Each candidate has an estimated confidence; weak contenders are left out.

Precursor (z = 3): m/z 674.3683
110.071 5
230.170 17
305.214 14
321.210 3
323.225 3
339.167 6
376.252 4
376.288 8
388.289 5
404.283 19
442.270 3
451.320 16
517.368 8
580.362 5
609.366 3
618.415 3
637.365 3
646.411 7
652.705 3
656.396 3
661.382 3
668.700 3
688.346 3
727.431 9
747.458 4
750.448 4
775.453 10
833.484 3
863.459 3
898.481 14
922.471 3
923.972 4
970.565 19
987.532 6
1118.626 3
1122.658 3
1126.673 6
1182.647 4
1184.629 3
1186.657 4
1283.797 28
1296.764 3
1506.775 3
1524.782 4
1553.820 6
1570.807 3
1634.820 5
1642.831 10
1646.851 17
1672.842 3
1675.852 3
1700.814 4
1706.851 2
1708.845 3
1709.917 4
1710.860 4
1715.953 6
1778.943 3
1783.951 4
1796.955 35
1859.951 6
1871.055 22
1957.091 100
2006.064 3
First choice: [TMTpro]-VLEEM[Oxidation]ESRFEK[TMTpro] (high, 99%)
Modified residues: a TMTpro tag on the N-terminus, oxidation on M5 and a TMTpro tag on K11 | Chemical formula: C76[13C]14H147N17[15N]4O28S | Monoisotopic mass: 2020.0796 Da | Mass error: +1.7 ppm | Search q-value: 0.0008 | Species: Mus musculus | Residues whose order the peaks leave open: M5-E6
Peaks accounted for:
  451.320 y1+ +K[TMTpro]
  580.362 y2+ +E
  727.431 y3+ +F
  442.270 y4++ +R
  970.565 y5+ +S
  688.346 y8++ +EM[Oxidation]E
  404.283 b1+ +[TMTpro]-V
  517.368 b2+ +L
  646.411 b3+ +E
  775.453 b4+ +E
  1182.647 y7-CH4SO+
  1553.820 y10-CH4SO+
  987.532 b6-CH4SO+
  1506.775 b10-CH4SO+
  376.288 a1+
  618.415 a3+
  747.458 a4+
  305.214 cleaved tag

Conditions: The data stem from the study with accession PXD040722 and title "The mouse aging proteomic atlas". This sample is of Mus musculus origin. Sample conditions: strain: C57BL/6J; genotype: wild type; mixed in run: ages 6, 15, 24 and 30 months. enzyme=trypsin. Instrument | Orbitrap Fusion Lumos.